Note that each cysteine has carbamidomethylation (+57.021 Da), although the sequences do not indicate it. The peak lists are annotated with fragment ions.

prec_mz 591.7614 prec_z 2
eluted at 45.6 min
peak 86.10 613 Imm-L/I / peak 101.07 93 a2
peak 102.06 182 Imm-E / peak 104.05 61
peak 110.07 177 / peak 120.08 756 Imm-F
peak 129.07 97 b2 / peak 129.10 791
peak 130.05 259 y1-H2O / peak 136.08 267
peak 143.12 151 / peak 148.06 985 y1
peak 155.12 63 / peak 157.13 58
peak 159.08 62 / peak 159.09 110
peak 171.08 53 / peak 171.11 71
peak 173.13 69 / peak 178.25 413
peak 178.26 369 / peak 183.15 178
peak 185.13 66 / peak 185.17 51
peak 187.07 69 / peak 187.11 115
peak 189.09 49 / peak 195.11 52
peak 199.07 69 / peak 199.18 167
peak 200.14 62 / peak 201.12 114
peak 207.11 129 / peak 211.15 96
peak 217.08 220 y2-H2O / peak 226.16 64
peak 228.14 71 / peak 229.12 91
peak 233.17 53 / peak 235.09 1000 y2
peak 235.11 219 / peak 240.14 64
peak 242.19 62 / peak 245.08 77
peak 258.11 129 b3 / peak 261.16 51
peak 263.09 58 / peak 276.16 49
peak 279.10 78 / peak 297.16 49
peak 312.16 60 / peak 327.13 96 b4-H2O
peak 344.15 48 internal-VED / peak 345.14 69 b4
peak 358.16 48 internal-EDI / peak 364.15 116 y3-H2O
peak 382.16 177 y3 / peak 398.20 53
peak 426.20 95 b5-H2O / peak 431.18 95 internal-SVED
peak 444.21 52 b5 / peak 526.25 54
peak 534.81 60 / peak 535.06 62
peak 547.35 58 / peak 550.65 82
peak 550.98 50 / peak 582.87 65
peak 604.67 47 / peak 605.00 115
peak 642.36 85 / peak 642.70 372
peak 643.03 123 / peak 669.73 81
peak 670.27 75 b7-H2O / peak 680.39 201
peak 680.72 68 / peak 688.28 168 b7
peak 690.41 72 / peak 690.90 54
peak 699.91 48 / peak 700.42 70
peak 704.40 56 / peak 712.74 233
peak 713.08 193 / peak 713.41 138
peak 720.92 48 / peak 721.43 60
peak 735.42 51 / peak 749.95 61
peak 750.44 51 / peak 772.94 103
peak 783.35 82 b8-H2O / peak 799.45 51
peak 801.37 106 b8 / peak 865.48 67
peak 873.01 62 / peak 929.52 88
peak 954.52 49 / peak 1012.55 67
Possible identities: {"AGESVEDIFSE": "firm"}
Precursor error: -0.5 ppm
Bonds covered: 8 of 10
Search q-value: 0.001
Precursor neutral mass: 1181.508 Da
Order not shown by the fragments: A1-G2, E6-D7

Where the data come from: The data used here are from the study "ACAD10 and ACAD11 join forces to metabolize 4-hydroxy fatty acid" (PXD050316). Derived from Homo sapiens. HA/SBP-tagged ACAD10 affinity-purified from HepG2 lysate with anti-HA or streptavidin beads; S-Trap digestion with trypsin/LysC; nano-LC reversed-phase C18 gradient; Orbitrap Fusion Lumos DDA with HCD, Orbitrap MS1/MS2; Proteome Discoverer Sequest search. Sample details: material: cell lysate affinity pull-down; extract: anti-HA pull-down. Which instrument and fragmentation? Orbitrap Fusion Lumos and HCD.